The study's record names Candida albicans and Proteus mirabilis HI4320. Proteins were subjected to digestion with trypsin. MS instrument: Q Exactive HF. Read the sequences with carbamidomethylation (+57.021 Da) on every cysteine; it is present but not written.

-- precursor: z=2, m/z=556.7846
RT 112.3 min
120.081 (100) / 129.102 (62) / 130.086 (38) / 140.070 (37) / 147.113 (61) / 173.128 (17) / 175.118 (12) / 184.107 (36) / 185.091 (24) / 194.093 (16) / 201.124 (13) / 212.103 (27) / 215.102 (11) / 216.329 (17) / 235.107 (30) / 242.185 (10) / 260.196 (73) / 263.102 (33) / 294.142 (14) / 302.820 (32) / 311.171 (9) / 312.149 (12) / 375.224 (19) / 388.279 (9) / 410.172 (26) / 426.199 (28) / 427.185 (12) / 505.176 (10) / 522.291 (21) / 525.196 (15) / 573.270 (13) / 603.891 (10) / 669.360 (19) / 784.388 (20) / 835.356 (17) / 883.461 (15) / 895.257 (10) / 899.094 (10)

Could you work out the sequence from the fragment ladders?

The precursor at m/z 556.7846, charge 2+, has a neutral mass of 1111.555 Da.

y-ion series, C-terminus onward, starting at 19.018 (water plus a proton):
y1 147.113: +128.095 = K
y2 260.196: +113.083 = L/I
y3 375.224: +115.028 = D
y4 522.291: +147.067 = F
y5 669.360: +147.069 = F
y6 784.388: +115.028 = D
y7 883.461: +99.073 = V
Delta mass, final y ion to intact peptide (MH+): 229.10 = a mass that would fit Q + T

Together the steps give <gap 229.10>VDFFDLK, with each open stretch written as its mass. L stands for leucine or isoleucine, which have the same mass.

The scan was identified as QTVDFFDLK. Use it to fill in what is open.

The gap of 229.10 is QT, calculated 229.106.
The whole peptide comes to 1111.555 Da, against 1111.555 measured.

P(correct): 0.99
Annotation:
y1 147.113
y2 260.196
y3 375.224
y4 522.291
y5 669.360
y6 784.388
y7 883.461
y1-H2O 129.102
y1-NH3 130.086
y2-H2O 242.185
b2-H2O 212.103
b3-H2O 311.171
b4-H2O 426.199
b4-NH3 427.185
b5-H2O 573.270
b7-H2O 835.356
int TV-CO 173.128
int TV 201.124
int VD 215.102
int DF-CO 235.107
int DF 263.102
int DFF 410.172
int DFFD 525.196
imm(F) 120.081